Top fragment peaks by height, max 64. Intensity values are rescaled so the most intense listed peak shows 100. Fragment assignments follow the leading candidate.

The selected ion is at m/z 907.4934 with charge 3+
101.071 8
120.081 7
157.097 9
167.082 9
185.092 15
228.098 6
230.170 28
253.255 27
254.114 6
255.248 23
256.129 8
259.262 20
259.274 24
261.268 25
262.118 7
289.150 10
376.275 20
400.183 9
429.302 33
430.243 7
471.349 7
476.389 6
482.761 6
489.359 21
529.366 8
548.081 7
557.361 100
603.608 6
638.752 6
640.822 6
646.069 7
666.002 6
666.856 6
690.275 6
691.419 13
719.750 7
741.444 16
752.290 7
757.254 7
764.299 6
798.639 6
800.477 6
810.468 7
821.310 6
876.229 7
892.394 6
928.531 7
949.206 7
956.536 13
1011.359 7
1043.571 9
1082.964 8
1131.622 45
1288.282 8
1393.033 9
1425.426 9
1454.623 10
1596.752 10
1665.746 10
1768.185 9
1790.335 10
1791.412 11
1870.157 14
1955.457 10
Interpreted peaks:
- 376.275: y1 +K(tmt)
- 489.359: y2 +L
- 691.419: y4 +SD
- 1131.622: y9
- 429.302: b2 +K(tmt)A
- 557.361: b3 +Q
- 741.444: b5 +PS
- 956.536: b7 +SQ
- 1043.571: b8 +S
- 471.349: y2-H2O
- 430.243: y6-NH3++
- 810.468: b6-H2O
- 529.366: a3
- 256.129: APS internal
- 262.118: FGG internal
- 400.183: QPSS internal
- 101.071: imm. Q
- 120.081: imm. F
- 230.170: whole tag
Leading candidate: K(tmt)AQPSSQSTIFGGAPSANASDLK(tmt) (prob. 90%)
Modified residues: a TMT 6/10/11-plex tag on K1 and a TMT 6/10/11-plex tag on K23
Formula: C112[13C]8H196N30[15N]2O39
Monoisotopic mass: 2719.4547 Da
Mass error: +1.4 ppm
Matched intensity: 46%
Bonds covered: 9 of 22
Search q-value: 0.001
Order not shown by the fragments: K1-A2, P4-S5, S6-Q7, T9-A14, P15-A19, S20-D21

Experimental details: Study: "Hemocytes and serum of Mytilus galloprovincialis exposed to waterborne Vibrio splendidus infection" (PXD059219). Sample source (organism): Mytilus galloprovincialis. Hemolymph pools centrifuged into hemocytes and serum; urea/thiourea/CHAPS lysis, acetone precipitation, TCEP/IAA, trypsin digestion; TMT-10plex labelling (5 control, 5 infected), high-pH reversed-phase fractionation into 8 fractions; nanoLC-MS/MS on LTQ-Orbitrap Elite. Recorded for this sample: run type: fraction series; material: hemocytes; tmt mix: 5 control and 5 Vibrio splendidus infected pools; fraction: high pH fraction 6. The protease used was trypsin. MS/MS acquired on LTQ Orbitrap Elite.